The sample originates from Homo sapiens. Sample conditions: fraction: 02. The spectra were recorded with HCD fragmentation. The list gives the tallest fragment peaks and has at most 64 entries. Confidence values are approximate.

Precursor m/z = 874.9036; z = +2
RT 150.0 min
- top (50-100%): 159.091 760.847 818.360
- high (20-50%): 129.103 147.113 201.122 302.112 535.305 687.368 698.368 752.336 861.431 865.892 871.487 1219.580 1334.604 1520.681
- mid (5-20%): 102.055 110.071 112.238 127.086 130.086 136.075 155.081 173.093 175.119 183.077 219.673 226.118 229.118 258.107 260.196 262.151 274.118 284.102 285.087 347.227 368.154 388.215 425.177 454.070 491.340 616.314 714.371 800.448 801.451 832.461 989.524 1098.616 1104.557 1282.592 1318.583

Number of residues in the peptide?
Peptide length = 14 residues.

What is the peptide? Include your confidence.
IDWDDDKYYSTSLK
Match confidence: very strong

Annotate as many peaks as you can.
[(129.10, "y1-H2O"), (130.09, "y1-NH3"), (136.08, "imm. Y"), (147.11, "y1"), (159.09, "imm. W"), (201.12, "a2"), (229.12, "b2"), (260.20, "y2"), (274.12, "int(DW-CO)"), (302.11, "int(DW)"), (347.23, "y3"), (535.31, "y5"), (698.37, "y6"), (752.34, "y12-NH3 2+"), (760.85, "y12 2+"), (818.36, "y13 2+"), (861.43, "y7"), (865.89, "prec-H2O 2+"), (989.52, "y8"), (1104.56, "y9"), (1219.58, "y10"), (1334.60, "y11"), (1520.68, "y12")]

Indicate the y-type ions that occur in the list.
y1, y2, y3, y5, y6, y7, y8, y9, y10, y11, y12 and y13.